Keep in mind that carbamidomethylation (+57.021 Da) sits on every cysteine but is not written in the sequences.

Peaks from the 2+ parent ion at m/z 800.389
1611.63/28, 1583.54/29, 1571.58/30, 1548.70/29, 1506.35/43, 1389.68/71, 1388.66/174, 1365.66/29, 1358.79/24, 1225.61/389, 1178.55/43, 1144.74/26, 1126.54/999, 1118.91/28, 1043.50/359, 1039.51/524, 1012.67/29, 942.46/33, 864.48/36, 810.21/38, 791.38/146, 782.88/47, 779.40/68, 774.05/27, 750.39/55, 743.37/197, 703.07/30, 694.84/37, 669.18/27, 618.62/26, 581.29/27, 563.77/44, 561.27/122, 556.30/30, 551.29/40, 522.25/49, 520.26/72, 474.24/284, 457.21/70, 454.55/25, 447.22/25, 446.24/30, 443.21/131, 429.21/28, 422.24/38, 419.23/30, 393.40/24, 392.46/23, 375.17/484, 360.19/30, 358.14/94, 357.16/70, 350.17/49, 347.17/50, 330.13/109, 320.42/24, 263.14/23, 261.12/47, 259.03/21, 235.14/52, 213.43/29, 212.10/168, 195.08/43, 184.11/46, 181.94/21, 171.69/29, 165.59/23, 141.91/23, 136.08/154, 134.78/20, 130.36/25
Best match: NPYVSPYK(+100.02)EFQK
Estimated probability: 0.90
Alternatives: NPYVSPYKEFQK(+100.02) (0.10)
Modified residues: succinylation on K8 | Explained intensity: 73% | Bond coverage: 9 of 11 | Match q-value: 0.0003 | Protein: Probable electron transfer flavoprotein-ubiquinone oxidoreductase, mitochondrial (CIR2, Q08822) | Species: Saccharomyces cerevisiae | Measured neutral mass: 1598.763 Da | Order not shown by the fragments: F10-K12
Fragment assignments, assuming the first: imm(Y) (136.08), a2 (184.11), b2-NH3 (195.08), b2 (212.10), internal-YV-CO (235.14), internal-PY (261.12), internal-YV (263.14), a3 (347.17), internal-YVS (350.17), b3-H2O (357.16), b3-NH3 (358.14), internal-PYV (360.19), b3 (375.17), y3 (422.24), a4 (446.24), b4-NH3 (457.21), b4 (474.24), y7++ (520.26), y4 (551.29), b5 (561.27), y8++ (563.77), y10++ (694.84), y11++ (743.37), y5 (779.40), precursor-H2O++ (791.38), y6 (942.46), y7 (1039.51), y8 (1126.54), b9 (1178.55), y9 (1225.61), y10 (1388.66)

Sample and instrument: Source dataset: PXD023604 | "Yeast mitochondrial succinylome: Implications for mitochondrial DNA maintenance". Material from Saccharomyces cerevisiae was analysed. Experimental condition: material: mitochondria (mitoplasts); genotype: wild type; extract: anti-succinyllysine enrichment. The protease used was trypsin. Mass spectrometer: LTQ Orbitrap Elite. Fragmentation method: HCD.